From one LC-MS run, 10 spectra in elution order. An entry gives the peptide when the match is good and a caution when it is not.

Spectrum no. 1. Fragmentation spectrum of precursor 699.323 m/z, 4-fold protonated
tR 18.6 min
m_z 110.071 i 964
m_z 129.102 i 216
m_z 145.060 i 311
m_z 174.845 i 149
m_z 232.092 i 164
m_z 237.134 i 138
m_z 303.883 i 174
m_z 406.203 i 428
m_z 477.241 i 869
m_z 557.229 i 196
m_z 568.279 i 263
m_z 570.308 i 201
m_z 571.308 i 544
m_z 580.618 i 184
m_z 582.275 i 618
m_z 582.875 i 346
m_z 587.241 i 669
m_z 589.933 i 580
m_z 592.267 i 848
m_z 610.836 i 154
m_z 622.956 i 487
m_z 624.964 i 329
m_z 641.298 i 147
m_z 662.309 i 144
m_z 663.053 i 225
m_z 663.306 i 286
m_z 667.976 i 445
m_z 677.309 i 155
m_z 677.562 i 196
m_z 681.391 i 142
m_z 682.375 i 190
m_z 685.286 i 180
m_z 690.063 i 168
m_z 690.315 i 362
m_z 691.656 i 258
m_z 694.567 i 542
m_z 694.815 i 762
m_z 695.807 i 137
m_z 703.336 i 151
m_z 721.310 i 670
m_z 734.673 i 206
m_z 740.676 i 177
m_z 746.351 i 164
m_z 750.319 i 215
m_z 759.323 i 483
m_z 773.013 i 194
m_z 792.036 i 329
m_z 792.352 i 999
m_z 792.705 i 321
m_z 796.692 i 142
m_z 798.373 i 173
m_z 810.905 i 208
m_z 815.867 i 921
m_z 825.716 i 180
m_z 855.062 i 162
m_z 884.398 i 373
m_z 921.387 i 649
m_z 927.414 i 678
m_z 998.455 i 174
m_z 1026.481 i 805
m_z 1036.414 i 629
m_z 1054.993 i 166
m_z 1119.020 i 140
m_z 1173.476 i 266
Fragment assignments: 406.203: y4, 477.241: y5, 592.267: y6, 721.310: y7, 792.352: y8, 921.387: y9, 1036.414: y10, 1173.476: y11, 587.241: y11 2+, 759.323: y14 2+, 815.867: y15 2+, 884.398: y16 2+, 589.933: y16 3+, 622.956: y17 3+, 998.455: y18 2+, 1054.993: y19 2+, 1119.020: y20 2+, 746.351: y20 3+, 792.036: y21 3+, 641.298: y23 4+, 663.053: y24 4+, 677.309: y25 4+, 145.060: b2, 232.092: b3, 557.229: b6, 685.286: b7, 798.373: b8, 927.414: b9, 1026.481: b10, 582.275: b11 2+, 703.336: b13 2+, 810.905: b15 2+, 624.964: b17 3+, 667.976: b18 3+, 691.656: b19 3+, 734.673: b20 3+, 773.013: b21 3+, 796.692: b22 3+, 750.319: y14-H2O 2+, 694.567: prec-H2O 4+, 237.134: internal VH, 110.071: imm(H), 663.306: y24 4+ iso1, 677.562: y25 4+ iso1, 694.815: prec-H2O 4+ iso1
Putative IDs:
1) SGSSTHQLEVHIESKHDEAEDASSGR picked at isotope +1 0.99

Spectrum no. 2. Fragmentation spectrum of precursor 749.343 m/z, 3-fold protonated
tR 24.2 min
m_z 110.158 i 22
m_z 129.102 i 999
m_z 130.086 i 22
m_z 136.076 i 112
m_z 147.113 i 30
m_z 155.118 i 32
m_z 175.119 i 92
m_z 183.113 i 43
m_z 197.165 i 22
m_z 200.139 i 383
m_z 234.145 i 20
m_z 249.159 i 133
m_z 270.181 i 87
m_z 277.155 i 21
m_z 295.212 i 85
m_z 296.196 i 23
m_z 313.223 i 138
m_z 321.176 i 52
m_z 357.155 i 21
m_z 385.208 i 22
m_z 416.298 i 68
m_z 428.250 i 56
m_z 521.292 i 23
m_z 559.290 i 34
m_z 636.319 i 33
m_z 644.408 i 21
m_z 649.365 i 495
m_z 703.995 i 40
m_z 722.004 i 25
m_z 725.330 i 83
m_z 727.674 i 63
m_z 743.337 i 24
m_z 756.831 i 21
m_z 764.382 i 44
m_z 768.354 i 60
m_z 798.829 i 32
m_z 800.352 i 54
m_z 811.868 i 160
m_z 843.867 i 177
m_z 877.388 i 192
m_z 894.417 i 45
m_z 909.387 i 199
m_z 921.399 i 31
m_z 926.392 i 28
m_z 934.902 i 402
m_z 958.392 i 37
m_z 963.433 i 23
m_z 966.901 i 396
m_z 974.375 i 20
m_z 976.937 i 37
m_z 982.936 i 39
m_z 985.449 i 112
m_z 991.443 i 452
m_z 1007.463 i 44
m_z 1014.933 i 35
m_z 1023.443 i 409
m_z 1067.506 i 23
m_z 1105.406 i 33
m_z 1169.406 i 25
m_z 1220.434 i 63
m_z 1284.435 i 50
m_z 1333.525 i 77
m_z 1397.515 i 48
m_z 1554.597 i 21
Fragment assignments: 175.119: y1, 649.365: y5, 756.831: y12 2+, 800.352: y13 2+, 843.867: y14 2+, 909.387: y15 2+, 966.901: y16 2+, 1023.443: y17 2+, 725.330: y18 3+, 200.139: b2, 313.223: b3, 428.250: b4, 559.290: b5, 798.829: b14 2+, 768.354: y13-CH4SO 2+, 811.868: y14-CH4SO 2+, 877.388: y15-CH4SO 2+, 934.902: y16-CH4SO 2+, 958.392: y16-NH3 2+, 991.443: y17-CH4SO 2+, 1014.933: y17-NH3 2+, 183.113: b2-NH3, 295.212: b3-H2O, 296.196: b3-NH3, 727.674: prec-CH4SO 3+, 743.337: prec-NH3 3+, 249.159: internal LY-CO, 277.155: internal LY, 136.076: imm(Y)
Putative IDs:
1) AKIDMSSNNGC(+57.02)M(+15.99)RDPTLYR picked at isotope +1 0.99

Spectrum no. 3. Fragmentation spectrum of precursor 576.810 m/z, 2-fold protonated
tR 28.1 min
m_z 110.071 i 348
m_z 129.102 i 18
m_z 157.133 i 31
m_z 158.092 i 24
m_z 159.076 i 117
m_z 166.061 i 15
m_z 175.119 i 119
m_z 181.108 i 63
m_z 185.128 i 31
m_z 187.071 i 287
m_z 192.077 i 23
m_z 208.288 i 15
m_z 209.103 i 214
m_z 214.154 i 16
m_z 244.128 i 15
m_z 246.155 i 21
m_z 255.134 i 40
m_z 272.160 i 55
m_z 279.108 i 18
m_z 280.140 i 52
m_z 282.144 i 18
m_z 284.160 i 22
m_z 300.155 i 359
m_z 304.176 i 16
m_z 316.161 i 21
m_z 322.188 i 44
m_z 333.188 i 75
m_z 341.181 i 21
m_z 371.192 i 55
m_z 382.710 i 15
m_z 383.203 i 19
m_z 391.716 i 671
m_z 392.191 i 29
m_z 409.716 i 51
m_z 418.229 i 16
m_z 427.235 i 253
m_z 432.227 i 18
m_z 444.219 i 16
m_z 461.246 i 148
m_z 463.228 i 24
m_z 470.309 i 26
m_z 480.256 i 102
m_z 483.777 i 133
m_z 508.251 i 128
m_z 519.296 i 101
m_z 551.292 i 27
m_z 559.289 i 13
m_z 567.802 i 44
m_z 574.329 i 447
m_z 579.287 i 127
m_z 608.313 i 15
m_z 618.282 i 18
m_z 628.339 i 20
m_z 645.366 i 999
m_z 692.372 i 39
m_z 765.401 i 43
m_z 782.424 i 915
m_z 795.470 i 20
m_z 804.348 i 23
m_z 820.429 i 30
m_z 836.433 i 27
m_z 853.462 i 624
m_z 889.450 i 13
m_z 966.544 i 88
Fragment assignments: 175.119: y1, 246.155: y2, 333.188: y3, 461.246: y4, 574.329: y5, 645.366: y6, 782.424: y7, 391.716: y7 2+, 853.462: y8, 427.235: y8 2+, 966.544: y9, 483.777: y9 2+, 519.296: y10 2+, 187.071: b2, 300.155: b3, 371.192: b4, 508.251: b5, 579.287: b6, 692.372: b7, 820.429: b8, 158.092: y1-NH3, 316.161: y3-NH3, 444.219: y4-NH3, 628.339: y6-NH3, 765.401: y7-NH3, 382.710: y7-H2O 2+, 383.203: y7-NH3 2+, 836.433: y8-NH3, 418.229: y8-H2O 2+, 282.144: b3-H2O, 889.450: b9-H2O, 159.076: a2, 272.160: a3, 480.256: a5, 551.292: a6, 567.802: prec-H2O 2+, 157.133: internal AL-CO, 181.108: internal AH-CO, 185.128: internal AL, 209.103: internal AH, 280.140: internal AHA, 322.188: internal LAH, 110.071: imm(H)
Putative IDs:
1) N(+0.98)ALAHALQSAR 0.99

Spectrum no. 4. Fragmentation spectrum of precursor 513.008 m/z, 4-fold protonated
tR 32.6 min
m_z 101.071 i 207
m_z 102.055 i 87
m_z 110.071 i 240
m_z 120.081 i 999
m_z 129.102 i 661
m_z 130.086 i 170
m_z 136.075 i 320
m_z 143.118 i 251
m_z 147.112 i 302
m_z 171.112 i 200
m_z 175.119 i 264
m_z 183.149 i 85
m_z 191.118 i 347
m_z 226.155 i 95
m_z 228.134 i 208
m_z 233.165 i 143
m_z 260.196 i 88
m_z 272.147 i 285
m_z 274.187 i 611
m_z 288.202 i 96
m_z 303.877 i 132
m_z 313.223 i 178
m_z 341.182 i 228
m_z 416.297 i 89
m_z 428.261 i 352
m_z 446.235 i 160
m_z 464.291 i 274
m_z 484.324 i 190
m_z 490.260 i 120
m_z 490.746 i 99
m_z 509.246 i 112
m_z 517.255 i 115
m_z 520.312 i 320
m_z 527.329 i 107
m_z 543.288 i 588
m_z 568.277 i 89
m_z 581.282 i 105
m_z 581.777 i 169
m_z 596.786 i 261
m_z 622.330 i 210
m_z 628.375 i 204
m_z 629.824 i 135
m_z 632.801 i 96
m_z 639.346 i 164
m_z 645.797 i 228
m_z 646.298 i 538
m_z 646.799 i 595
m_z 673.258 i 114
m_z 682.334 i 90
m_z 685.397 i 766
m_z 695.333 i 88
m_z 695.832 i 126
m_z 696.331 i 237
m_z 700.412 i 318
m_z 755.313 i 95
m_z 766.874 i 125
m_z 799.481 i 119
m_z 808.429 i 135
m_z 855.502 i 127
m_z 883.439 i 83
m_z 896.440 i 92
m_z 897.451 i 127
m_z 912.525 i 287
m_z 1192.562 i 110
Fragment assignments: 147.112: y1, 260.196: y2, 520.312: y4, 490.746: y8 2+, 1192.562: y10, 596.786: y10 2+, 766.874: y13 2+, 129.102: y1-H2O, 130.086: y1-NH3, 191.118: a2, 341.182: internal PKD, 673.258: internal PN(+0.98)GKC(+57.02)D, 101.071: imm(Q), 120.081: imm(F), 136.075: imm(Y)
Putative IDs:
1) AFGLQPKDPN(+0.98)GKC(+57.02)DPYIK 0.90

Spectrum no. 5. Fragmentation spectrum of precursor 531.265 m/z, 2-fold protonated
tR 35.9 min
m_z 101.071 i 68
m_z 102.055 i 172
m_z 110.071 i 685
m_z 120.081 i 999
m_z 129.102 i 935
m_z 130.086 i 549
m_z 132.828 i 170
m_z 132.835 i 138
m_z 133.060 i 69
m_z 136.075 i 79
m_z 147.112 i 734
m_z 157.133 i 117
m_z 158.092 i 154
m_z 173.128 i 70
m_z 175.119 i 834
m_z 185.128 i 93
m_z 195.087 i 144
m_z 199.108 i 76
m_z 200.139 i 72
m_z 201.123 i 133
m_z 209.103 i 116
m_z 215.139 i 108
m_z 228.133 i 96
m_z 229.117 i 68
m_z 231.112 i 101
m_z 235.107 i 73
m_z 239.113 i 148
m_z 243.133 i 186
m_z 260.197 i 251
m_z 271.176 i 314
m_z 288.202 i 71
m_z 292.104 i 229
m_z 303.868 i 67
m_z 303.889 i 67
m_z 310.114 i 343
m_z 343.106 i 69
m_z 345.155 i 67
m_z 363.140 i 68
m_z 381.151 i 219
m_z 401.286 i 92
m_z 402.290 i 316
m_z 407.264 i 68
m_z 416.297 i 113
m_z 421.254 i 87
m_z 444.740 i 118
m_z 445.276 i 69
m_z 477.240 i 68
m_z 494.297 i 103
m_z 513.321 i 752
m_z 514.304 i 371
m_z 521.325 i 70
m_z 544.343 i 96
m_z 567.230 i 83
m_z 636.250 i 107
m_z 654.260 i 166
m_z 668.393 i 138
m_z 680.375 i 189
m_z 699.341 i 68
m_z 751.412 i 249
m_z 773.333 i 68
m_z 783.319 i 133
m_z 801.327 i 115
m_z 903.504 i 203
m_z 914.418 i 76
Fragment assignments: 147.112: y1, 260.197: y2, 407.264: y3, 494.297: y4, 680.375: y5, 751.412: y6, 444.740: y7 2+, 310.114: b3, 381.151: b4, 567.230: b5, 654.260: b6, 801.327: b7, 914.418: b8, 129.102: y1-H2O, 130.086: y1-NH3, 292.104: b3-H2O, 363.140: b4-H2O, 636.250: b6-H2O, 783.319: b7-H2O, 773.333: a7, 209.103: internal HA, 235.107: internal SF, 345.155: internal AWS, 110.071: imm(H), 120.081: imm(F)
Putative IDs:
1) GDHAWSFLK picked at isotope +1 0.99

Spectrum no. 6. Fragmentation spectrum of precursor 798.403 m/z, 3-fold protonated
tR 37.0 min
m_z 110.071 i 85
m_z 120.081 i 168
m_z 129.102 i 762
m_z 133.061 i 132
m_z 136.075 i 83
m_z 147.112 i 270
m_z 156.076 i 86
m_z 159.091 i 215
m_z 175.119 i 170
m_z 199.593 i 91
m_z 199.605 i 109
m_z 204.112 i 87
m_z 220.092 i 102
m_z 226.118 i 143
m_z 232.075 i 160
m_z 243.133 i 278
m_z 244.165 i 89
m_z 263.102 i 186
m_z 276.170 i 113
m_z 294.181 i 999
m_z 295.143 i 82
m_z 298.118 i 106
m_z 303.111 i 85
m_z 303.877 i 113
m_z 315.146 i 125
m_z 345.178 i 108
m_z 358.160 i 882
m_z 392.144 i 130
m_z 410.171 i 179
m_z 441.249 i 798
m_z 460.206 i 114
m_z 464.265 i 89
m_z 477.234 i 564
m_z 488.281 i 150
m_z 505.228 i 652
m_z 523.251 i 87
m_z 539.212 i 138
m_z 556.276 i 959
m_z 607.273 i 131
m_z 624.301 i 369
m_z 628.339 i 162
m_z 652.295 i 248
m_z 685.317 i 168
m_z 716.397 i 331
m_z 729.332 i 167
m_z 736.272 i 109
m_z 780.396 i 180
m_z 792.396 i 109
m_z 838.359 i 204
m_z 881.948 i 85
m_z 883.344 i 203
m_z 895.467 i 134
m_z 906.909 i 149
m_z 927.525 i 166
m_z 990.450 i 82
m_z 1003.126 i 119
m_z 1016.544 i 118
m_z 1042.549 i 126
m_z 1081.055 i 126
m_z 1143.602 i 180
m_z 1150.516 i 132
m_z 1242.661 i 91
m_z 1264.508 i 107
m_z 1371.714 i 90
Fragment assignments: 175.119: y1, 488.281: y4, 927.525: y8, 464.265: y8 2+, 1042.549: y9, 1143.602: y10, 1242.661: y11, 1371.714: y12, 895.467: y16 2+, 1016.544: y19 2+, 1081.055: y20 2+, 232.075: b2, 1150.516: b11, 792.396: prec-NH3 3+, 120.081: imm(F)
Putative IDs:
1) AC(+57.02)EGGKFATVEVTDKPVDEALR picked at isotope +1 0.90

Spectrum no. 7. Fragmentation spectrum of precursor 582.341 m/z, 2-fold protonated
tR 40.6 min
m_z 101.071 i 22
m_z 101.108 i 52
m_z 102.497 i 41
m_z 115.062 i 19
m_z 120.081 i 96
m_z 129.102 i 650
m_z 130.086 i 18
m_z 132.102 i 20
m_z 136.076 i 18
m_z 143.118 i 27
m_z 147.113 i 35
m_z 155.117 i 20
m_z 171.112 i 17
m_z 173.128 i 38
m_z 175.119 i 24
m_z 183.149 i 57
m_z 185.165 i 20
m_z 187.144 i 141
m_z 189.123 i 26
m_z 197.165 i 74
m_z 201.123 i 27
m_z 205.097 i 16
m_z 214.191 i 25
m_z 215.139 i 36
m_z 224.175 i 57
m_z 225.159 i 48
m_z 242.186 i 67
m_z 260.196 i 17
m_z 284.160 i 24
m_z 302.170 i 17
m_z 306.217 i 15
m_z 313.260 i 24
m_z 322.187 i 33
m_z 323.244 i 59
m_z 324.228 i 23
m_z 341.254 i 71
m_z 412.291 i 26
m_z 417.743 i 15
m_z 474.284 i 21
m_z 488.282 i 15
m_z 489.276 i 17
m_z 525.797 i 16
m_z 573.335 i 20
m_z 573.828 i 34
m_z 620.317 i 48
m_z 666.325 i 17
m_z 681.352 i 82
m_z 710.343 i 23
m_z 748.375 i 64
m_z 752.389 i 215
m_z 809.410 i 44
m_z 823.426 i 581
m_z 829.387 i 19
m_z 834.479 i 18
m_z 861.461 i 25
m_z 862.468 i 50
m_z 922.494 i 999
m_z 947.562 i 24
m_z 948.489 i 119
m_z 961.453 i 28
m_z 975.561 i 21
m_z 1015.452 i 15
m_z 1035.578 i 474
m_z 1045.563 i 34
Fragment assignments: 147.113: y1, 260.196: y2, 922.494: y7, 1035.578: y8, 242.186: b2, 129.102: y1-H2O, 130.086: y1-NH3, 224.175: b2-H2O, 225.159: b2-NH3, 101.108: a1, 214.191: a2, 573.335: prec-H2O 2+, 573.828: prec-NH3 2+, 101.071: imm(Q)
Putative IDs:
1) KLQEKW(+3.99)SLK 0.35
2) KLVYEKDLR 0.15
More than one sequence is compatible with the scan.

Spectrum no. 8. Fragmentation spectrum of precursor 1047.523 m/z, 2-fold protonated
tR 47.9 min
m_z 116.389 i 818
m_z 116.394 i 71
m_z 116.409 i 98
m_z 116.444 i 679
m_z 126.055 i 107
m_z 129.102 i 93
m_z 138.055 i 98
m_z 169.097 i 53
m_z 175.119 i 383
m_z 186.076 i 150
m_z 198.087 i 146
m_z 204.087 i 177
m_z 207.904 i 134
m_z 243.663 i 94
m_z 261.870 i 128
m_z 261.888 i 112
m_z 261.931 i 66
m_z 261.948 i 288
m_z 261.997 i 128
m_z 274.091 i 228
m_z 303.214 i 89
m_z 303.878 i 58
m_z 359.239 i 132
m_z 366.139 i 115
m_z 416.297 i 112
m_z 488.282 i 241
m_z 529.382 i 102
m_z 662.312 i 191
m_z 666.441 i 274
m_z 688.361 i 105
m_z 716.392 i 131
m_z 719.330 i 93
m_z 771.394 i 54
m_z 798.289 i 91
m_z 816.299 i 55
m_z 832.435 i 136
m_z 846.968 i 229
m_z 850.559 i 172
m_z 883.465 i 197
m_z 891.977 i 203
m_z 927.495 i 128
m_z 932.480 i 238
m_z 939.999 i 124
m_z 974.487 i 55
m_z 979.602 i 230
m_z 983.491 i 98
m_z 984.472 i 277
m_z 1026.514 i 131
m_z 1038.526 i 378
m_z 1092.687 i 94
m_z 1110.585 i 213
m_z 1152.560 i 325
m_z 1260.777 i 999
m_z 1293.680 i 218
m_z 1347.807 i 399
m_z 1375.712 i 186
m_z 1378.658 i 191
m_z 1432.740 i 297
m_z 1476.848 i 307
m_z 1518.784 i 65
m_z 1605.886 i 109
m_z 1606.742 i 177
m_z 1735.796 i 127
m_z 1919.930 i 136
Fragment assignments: 175.119: y1, 359.239: y3, 488.282: y4, 716.392: y6, 1110.585: y10, 1375.712: y13, 688.361: y13 2+, 1432.740: y14, 891.977: y17 2+, 927.495: y18 2+, 662.312: b6, 719.330: b7, 984.472: b10, 1152.560: b12, 1378.658: b14, 1735.796: b17, 1919.930: b19, 883.465: y17-NH3 2+, 1038.526: prec-H2O 2+
Putative IDs:
1) C(+39.99)PAPPRGPPAPAPEVEELAR 0.75

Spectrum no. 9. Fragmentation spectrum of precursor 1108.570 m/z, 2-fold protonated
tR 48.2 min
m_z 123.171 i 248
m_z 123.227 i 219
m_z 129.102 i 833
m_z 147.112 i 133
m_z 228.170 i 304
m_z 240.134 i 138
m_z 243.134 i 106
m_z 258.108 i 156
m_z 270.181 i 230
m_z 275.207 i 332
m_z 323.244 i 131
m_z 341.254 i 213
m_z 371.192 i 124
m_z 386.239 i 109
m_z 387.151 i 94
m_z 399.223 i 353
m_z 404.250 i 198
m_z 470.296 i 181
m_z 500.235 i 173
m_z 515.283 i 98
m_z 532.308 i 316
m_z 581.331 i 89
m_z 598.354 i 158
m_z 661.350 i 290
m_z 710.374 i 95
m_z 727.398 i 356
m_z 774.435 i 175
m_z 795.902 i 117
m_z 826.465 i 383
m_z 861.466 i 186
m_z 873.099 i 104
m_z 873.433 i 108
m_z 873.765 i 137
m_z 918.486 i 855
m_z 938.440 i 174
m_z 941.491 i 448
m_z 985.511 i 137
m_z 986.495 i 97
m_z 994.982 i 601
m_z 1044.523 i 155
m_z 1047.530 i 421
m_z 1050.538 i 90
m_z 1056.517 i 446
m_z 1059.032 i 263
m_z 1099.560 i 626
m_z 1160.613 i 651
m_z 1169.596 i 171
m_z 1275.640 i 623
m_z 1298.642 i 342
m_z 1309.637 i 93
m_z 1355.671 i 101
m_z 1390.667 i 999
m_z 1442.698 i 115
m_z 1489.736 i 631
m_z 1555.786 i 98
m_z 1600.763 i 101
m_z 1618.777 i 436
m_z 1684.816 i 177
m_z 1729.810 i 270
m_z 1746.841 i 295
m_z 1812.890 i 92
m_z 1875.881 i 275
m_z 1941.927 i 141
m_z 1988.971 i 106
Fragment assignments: 147.112: y1, 275.207: y2, 404.250: y3, 532.308: y4, 661.350: y5, 774.435: y6, 861.466: y7, 918.486: y8, 1047.530: y9, 1160.613: y10, 1275.640: y11, 1390.667: y12, 1489.736: y13, 1618.777: y14, 1746.841: y15, 1875.881: y16, 938.440: y16 2+, 1988.971: y17, 994.982: y17 2+, 1059.032: y18 2+, 228.170: b2, 341.254: b3, 470.296: b4, 598.354: b5, 727.398: b6, 826.465: b7, 941.491: b8, 1056.517: b9, 1169.596: b10, 1298.642: b11, 1355.671: b12, 1442.698: b13, 1555.786: b14, 1684.816: b15, 1812.890: b16, 1941.927: b17, 129.102: y1-H2O, 386.239: y3-H2O, 515.283: y4-NH3, 1600.763: y14-H2O, 1729.810: y15-NH3, 323.244: b3-H2O, 581.331: b5-NH3, 710.374: b6-NH3, 1099.560: prec-H2O 2+, 243.134: internal LE, 258.108: internal EQ, 371.192: internal LEQ, 387.151: internal EQQ(+0.98), 500.235: internal LEQQ(+0.98)
Putative IDs:
1) VKLEQQ(+0.98)VDDLEGSLEQEKK 0.99

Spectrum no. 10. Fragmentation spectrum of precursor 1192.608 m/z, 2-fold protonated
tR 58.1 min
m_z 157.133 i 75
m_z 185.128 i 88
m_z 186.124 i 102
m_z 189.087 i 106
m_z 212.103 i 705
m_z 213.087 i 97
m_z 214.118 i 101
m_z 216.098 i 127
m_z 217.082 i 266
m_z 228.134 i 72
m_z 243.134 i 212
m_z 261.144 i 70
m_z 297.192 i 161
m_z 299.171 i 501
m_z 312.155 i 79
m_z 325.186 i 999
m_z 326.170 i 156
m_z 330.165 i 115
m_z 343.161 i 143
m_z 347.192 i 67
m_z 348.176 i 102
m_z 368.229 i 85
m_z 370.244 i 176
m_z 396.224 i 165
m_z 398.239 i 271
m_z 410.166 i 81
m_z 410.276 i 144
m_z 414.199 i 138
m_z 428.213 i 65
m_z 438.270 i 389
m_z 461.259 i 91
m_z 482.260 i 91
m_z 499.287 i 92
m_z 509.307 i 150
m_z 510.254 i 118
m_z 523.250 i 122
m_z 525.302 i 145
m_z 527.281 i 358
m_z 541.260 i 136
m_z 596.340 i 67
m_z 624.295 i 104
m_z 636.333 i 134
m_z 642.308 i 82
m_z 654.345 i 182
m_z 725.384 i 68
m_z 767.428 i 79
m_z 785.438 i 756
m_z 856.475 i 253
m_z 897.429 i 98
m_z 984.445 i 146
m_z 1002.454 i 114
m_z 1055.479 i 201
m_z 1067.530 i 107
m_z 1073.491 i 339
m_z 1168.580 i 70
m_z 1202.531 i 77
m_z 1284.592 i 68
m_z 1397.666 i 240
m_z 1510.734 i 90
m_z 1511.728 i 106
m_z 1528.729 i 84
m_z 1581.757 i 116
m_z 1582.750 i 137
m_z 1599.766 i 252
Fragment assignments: 261.144: y2, 348.176: y3, 461.259: y4, 785.438: y7, 856.475: y8, 185.128: b2, 299.171: b3, 398.239: b4, 527.281: b5, 897.429: b9, 1067.530: b11, 1168.580: b12, 1528.729: b15, 1599.766: b16, 243.134: y2-H2O, 330.165: y3-H2O, 767.428: y7-H2O, 510.254: b5-NH3, 1581.757: b16-H2O, 1582.750: b16-NH3, 157.133: a2, 370.244: a4, 499.287: a5, 216.098: internal GTG, 325.186: internal PNI, 326.170: internal VEP, 343.161: internal NVE, 396.224: internal LAPN, 438.270: internal PNII, 525.302: internal PNIIS, 541.260: internal PDGTGL, 654.345: internal PNIISQ(+0.98)
Putative IDs:
1) ALNVEPDGTGLTC(+57.02)SLAPNIISQ(+0.98)L 0.95

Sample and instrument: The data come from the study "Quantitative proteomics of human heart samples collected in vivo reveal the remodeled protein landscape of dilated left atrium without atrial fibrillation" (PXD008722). Material from Homo sapiens was analysed. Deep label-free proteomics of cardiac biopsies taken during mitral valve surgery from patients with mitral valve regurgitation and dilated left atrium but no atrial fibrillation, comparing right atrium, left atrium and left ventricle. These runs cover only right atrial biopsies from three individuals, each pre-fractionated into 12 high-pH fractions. Conditions of this sample: material: right atrium biopsy; clinical group: mitral valve regurgitation; fraction: 1. The peptides come from proteins digested with trypsin. Spectra were recorded on Q Exactive using HCD fragmentation.